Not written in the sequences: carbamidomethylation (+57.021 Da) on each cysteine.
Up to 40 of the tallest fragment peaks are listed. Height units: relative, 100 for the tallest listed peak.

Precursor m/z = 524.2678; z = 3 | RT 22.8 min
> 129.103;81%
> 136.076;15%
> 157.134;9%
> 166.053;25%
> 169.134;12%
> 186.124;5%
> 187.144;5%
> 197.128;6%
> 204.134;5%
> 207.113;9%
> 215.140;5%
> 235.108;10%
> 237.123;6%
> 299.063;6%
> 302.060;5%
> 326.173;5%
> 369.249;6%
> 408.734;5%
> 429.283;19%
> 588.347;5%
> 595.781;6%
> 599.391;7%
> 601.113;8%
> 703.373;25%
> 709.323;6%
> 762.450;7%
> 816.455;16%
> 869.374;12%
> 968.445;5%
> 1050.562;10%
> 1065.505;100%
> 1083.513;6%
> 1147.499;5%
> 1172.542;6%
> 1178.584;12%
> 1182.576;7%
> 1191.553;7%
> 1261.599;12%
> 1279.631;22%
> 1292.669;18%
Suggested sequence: KVPVEQNRPEDLM[Oxidation] - highly likely, 90%
Modifications: oxidation on M13; Molecular formula: C66H111N19O23S; Monoisotopic mass: 1569.7821 Da; Precursor error: -0.3 ppm; Intensity explained: 22%; Bond coverage: 3 of 12; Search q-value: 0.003; Protein match: Asr2p (ASR2, A0A1D8PTU7); Protein's organism: Candida albicans
Matched peaks:
166.053 y1
1147.499 y9
1292.669 b11
703.373 b12++
215.140 y2-CH4SO
1083.513 y9-CH4SO
1182.576 y10-CH4SO
1279.631 y11-CH4SO
204.134 b4-NH3++

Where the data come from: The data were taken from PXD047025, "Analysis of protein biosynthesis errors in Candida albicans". Species of origin: Candida albicans. The study develops mass spectrometry and bioinformatics pipelines to detect low-level amino acid misincorporation across the Candida albicans proteome. It compares a wild-type strain with an engineered strain that misincorporates leucine at high levels at CUG codons. Each lysate was split into 8 gel fractions, and the fractions were reinjected using exclusion lists. Sample details: strain: T0; genotype: wild type; material: cells; medium: YPD; time: exponential phase (OD 1.0-1.5). Peptides were generated by digestion with trypsin. MS used: Q Exactive.